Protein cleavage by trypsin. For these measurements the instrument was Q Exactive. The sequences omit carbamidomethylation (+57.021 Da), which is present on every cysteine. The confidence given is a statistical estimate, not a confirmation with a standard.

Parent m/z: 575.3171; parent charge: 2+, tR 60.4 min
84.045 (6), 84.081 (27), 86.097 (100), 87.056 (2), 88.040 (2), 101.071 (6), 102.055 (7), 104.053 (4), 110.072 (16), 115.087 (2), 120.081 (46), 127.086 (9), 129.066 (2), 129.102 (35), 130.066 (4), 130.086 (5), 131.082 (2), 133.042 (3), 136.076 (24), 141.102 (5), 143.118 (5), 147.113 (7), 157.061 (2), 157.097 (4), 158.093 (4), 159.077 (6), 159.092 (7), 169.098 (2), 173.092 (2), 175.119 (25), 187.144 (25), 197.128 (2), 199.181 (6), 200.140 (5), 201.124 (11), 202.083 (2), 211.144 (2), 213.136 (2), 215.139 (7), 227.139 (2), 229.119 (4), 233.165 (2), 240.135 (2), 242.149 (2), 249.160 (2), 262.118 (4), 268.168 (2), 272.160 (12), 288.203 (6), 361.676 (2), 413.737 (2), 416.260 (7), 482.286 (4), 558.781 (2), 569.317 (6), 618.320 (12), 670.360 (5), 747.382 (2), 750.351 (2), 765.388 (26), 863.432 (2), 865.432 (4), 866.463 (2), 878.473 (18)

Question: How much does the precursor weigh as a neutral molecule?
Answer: The calculation (m/z − 1.00728) × 2 returns 1148.620 Da.

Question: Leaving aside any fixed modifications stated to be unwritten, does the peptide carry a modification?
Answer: No.

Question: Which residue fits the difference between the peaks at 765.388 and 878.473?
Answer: A gap of 113.085 fits leucine or isoleucine (L/I), residue mass 113.084.

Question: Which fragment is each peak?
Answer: 175.12 y1+ +R; 416.26 y3+ +IQ; 618.32 y5+ +SD; 765.39 y6+ +F; 878.47 y7+ +I; 159.08 b2+ +TG; 272.16 b3+ +I; 158.09 y1-NH3+; 747.38 y6-H2O+; 131.08 a2+; 201.12 internal-DI-CO; 229.12 internal-DI; 242.15 internal-IQ; 84.05 imm(Q-NH3); 86.10 imm(L/I); 88.04 imm(D); 101.07 imm(Q); 120.08 imm(F)

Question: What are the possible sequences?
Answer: TGIIFSDIQR
Probability: 99%

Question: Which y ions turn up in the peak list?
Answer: y1, y3, y5, y6 and y7.

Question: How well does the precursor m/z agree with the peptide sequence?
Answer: Theoretical m/z = 575.3168, thus error = +0.6 ppm.

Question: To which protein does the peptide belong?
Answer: Piezo-type mechanosensitive ion channel component (DPMN_169677, A0A9D4DY65), residues 373 to 382 (not unique: other genes encoding it, 1).